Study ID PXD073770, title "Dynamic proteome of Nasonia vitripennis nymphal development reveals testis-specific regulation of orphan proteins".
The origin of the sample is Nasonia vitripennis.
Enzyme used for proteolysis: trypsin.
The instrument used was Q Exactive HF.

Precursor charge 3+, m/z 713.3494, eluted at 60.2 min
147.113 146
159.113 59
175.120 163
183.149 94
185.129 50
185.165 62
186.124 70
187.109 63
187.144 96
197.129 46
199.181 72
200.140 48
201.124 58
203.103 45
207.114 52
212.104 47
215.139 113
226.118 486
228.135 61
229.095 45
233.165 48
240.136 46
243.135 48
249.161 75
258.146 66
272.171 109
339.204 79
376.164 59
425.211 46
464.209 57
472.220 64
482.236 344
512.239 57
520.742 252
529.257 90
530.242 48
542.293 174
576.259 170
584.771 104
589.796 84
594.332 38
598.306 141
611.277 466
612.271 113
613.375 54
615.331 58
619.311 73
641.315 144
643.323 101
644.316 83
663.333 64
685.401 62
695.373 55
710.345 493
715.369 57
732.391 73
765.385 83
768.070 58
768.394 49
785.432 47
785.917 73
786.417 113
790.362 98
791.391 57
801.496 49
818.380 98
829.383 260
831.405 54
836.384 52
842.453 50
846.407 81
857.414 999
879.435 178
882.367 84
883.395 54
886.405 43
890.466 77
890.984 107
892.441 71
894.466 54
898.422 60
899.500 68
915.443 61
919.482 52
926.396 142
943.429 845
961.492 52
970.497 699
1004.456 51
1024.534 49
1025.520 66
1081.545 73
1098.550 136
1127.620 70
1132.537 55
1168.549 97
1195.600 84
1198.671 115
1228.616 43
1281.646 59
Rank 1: RPM(+15.99)EIADNPQLFVEGYSR
Confidence in the match: confident, 99%
Calculated mass: 2137.0262 Da; Mass error: +0.1 ppm; Bond coverage: 12 of 17; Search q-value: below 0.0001; Source protein: Calpain-A (100119123, A0A7M7J1S0); Position in protein: 129-146; Observed mass: 2137.026 Da
Fragment ions: 857.41 y7 | 943.43 b8 | 970.50 y8 | 710.35 y6 | 226.12 internal-PQ | 611.28 y5 | 482.24 y4 | 829.38 b7 | 520.74 b9++ | 879.44 b8-CH4SO | 576.26 b10-NH3++ | 175.12 y1 | 641.32 b11++ | 926.40 b8-NH3 | 598.31 y10++ | 1098.55 y9 | 215.14 internal-EI-CO | 584.77 b10++ | 643.32 b5 | 1168.55 b10 | 1195.60 y10 | 589.80 y10-NH3++ | 765.39 b7-CH4SO | 339.20 internal-PQL | 1081.55 y9-NH3 | 472.22 b8++ | 615.33 a5 | 512.24 b9-NH3++ | 185.13 internal-IA | 243.14 internal-EI | 530.24 b4 | 212.10 internal-NP | 425.21 y3